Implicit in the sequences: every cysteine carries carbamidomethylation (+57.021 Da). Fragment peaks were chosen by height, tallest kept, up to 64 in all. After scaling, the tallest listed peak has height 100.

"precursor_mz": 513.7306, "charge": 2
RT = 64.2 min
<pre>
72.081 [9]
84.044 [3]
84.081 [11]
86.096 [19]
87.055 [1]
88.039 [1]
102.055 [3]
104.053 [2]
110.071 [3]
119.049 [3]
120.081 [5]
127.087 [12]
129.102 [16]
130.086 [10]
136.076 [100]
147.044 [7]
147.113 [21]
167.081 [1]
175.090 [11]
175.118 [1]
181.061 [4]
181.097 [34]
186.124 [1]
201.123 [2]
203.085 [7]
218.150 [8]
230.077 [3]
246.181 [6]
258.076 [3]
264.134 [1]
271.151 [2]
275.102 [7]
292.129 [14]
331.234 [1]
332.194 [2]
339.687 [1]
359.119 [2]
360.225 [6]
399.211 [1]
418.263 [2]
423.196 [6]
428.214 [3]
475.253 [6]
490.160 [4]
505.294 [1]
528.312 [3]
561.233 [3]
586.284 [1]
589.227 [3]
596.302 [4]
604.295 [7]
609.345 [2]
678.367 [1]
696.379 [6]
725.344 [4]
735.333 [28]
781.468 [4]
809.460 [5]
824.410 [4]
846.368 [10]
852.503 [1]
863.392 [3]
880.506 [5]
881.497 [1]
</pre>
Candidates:
1. YQMEDNVK | 99%
Modifications: none
Theoretical neutral mass: 1025.4488 Da
Error: -2.1 ppm
Share of listed intensity explained: 61%
Bonds covered: 7 of 7
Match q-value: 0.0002
Protein match: Endophilin-A homolog (unc-57, B1V8A0)
Protein positions: 129-136
Protein's organism: Caenorhabditis elegans
Observed mass: 1025.447 Da
Stretches of unproven order: none
Peak annotations: 72.081: Imm-V; 84.044: Imm-E-H2O; 84.081: Imm-K-NH3; 87.055: Imm-N; 88.039: Imm-D; 102.055: Imm-E; 104.053: Imm-M; 129.102: y1-H2O; 130.086: y1-NH3; 136.076: Imm-Y; 147.113: y1; 230.077: internal DN; 246.181: y2; 264.134: a2; 275.102: b2-NH3; 292.129: b2; 359.119: internal EDN; 360.225: y3; 423.196: y7-H2O(2+); 475.253: y4; 490.160: internal MEDN; 586.284: y5-H2O; 604.295: y5; 735.333: y6; 846.368: y7-NH3; 863.392: y7
Another precursor seems to contribute: NRQPLSLAK, charge 2, m/z 513.81; its peaks: 218.150: y2; 271.151: b2; 331.234: y3; 399.211: b3; 418.263: y4; 609.345: b5; 696.379: b6; 809.460: b7

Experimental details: This one is from Caenorhabditis elegans. Experimental condition: material: whole animals, neuronal proteins labelled by TurboID; genotype: pan-neuronal pkc-1(A160E) gain of function; pan-neuronal TurboID; time: young adult; extract: streptavidin-enriched proteins, total peptides. Cleavage enzyme: trypsin. Note that the data were acquired on Q Exactive HF with HCD fragmentation.